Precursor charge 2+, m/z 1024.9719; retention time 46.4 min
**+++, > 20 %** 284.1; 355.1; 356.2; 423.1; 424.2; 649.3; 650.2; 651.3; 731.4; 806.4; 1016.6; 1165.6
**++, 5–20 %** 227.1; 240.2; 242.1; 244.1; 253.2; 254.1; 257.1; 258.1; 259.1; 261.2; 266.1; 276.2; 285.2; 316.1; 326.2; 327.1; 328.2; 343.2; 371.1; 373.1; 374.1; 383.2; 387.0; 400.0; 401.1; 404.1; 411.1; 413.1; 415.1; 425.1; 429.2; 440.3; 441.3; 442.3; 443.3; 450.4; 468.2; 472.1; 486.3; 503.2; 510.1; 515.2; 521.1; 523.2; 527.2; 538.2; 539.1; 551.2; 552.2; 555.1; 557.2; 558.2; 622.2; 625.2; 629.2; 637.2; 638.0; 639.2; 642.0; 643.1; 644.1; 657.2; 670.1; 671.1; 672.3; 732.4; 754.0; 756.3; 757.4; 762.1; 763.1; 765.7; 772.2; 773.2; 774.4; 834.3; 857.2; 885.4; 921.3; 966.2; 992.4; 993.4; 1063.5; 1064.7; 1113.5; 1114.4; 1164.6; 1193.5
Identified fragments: 404.1 is y4, 551.2 is y5, 622.2 is y6, 806.4 is y8, 921.3 is y9, 992.4 is y10, 1063.5 is y11, 1164.6 is y12, 258.1 is b2, 373.1 is b3, 657.2 is b5, 772.2 is b6, 885.4 is b7, 240.2 is b2-H2O, 355.1 is b3-H2O, 503.2 is b4-NH3, 629.2 is a5
Call: EQDFHDLTAADLAAFGGDR (very high)
Formula: C88H129N25O32 | Calculated monoisotopic mass: 2047.9235 Da | Precursor mass error: +2.8 ppm | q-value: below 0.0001

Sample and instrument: organism=Bacillus subtilis subsp. subtilis NCIB 3610 = ATCC 6051 = DSM 10. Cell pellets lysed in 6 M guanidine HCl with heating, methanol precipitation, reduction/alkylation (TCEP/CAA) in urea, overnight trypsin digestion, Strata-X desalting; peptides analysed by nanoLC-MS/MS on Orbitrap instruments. Experimental condition: strain: NCIB 3610; material: pellicle biofilm cells; time: 28 h. For digestion, trypsin was used. MS2 fragmentation method: HCD. Fragment masses are of low resolution, good to about 0.5 m/z.